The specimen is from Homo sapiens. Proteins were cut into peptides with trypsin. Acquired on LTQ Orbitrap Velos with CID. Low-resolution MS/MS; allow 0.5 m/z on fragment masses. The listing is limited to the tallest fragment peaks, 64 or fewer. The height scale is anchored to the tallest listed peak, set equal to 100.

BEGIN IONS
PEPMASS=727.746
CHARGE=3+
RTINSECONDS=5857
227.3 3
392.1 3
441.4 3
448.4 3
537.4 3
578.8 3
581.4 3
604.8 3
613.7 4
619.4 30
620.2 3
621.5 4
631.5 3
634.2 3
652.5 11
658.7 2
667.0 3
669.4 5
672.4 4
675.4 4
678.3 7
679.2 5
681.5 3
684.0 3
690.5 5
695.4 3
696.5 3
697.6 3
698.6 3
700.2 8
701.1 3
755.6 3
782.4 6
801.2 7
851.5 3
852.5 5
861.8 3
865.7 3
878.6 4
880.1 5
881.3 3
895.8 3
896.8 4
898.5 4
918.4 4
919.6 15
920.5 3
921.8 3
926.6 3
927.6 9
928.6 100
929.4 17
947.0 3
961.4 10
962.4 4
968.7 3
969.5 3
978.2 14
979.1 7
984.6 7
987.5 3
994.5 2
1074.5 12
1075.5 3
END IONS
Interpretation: LLVPGK(+8.01)IQHILC(+57.02)TGNLC(+57.02)TK(+8.01) (high, 99%)
Formula: C83[13C]12H165N23[15N]4O26S2 | Theoretical neutral mass: 2180.2144 Da | Matched intensity: 53% | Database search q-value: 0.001 | Source protein: Vacuolar protein sorting-associated protein 29 (VPS29, Q9UBQ0) | Location: 25-43 | Species: Homo sapiens | Neutral mass: 2180.216 Da | Order not shown by the fragments: P4-G5, K6-H9, G14-K19
What each peak is:
227.3: b(2)
619.4: y(16)^3
652.5: y(17)^3
700.2: y(6)
701.1: y(6) 13C
801.2: y(7)
851.5: y(14)^2
919.6: y(16)-18^2
928.6: y(16)^2
961.4: y(8)
962.4: y(8) 13C
978.2: y(17)^2
994.5: b(9)
1074.5: y(9)
1075.5: y(9) 13C